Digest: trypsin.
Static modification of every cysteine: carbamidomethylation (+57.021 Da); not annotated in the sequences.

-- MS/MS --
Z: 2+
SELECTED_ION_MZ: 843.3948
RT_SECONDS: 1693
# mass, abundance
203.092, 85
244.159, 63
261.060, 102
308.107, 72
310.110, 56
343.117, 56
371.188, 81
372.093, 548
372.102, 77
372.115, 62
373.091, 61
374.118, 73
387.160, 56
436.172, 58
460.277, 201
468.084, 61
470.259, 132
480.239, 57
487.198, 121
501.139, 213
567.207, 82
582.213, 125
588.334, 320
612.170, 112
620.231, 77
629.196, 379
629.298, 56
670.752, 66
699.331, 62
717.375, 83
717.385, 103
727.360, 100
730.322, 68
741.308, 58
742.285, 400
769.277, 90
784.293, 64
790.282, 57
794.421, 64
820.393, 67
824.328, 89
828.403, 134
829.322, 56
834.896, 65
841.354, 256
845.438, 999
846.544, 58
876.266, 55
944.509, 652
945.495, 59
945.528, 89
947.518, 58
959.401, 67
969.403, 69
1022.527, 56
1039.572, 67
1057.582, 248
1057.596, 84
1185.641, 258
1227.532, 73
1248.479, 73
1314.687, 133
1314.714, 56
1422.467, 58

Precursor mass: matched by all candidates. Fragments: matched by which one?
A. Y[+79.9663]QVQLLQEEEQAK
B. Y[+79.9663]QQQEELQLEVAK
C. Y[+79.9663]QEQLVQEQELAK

Y[+79.9663]QEQLVQEQELAK, listed as C. The number of matched b and y ions is 2 for A, 2 for B and 14 for C.

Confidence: 0.99
Matched peaks:
mz,ion
372.093,b2
460.277,y4
470.259,internal-EQLV
501.139,b3
588.334,y5
612.170,b4-17
629.196,b4
717.375,y6
742.285,b5
824.328,b6-17
828.403,y7-17
834.896,precursor-17^2
841.354,b6
845.438,y7
944.509,y8
969.403,b7
1039.572,y9-18
1057.582,y9
1185.641,y10
1314.687,y11